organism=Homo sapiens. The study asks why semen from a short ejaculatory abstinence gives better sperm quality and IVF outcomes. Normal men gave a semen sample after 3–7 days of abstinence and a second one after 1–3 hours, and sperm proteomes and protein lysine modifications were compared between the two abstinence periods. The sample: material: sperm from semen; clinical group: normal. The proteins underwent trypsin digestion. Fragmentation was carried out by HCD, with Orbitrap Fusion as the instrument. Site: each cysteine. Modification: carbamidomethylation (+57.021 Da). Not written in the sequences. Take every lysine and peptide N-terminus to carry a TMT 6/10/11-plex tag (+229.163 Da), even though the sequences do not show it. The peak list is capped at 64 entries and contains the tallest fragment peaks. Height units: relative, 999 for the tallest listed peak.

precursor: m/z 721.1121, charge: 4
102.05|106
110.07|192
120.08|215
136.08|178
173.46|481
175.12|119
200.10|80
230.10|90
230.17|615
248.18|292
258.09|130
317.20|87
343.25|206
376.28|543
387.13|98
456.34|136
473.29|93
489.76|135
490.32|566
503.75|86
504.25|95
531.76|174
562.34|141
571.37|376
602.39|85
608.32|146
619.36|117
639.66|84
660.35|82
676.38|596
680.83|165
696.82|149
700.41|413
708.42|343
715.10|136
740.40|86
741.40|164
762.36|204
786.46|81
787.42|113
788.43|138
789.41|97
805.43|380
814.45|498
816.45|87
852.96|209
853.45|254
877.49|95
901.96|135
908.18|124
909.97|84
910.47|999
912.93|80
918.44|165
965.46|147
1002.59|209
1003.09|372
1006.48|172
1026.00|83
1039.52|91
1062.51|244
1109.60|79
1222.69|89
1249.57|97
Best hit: LLN[Deamidated]ENPFKCEDPCEGENK
Confidence in the match: very strong
Modifications: deamidation on N3; Elemental formula: C115[13C]12H200N27[15N]3O41S2; Error: -1.7 ppm; Share of listed intensity explained: 64%; Bonds covered: 14 of 17; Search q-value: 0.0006; From protein: A-kinase anchor protein 4 (AKAP4, Q5JQC9); Protein positions: 637-654; Organism: Homo sapiens; Observed mass: 2880.419 Da
Peak labels: 102.05 = imm E; 120.08 = imm F; 230.10 = int. PC-CO; 230.17 = cleaved tag; 258.09 = int. PC; 343.25 = b1; 376.28 = y1; 387.13 = int. PCE; 456.34 = b2; 473.29 = y2-NH3; 490.32 = y2; 531.76 = y7(2+); 571.37 = b3; 602.39 = int. PFK; 619.36 = y3; 676.38 = y4; 700.41 = b4; 708.42 = b8(2+); 762.36 = int. KCED; 786.46 = a5; 787.42 = y5-H2O; 805.43 = y5; 814.45 = b5; 852.96 = b10(2+); 853.45 = b10(2+) iso1; 901.96 = b11-NH3(2+); 910.47 = b11(2+); 965.46 = y6; 1006.48 = int. PFKCED; 1062.51 = y7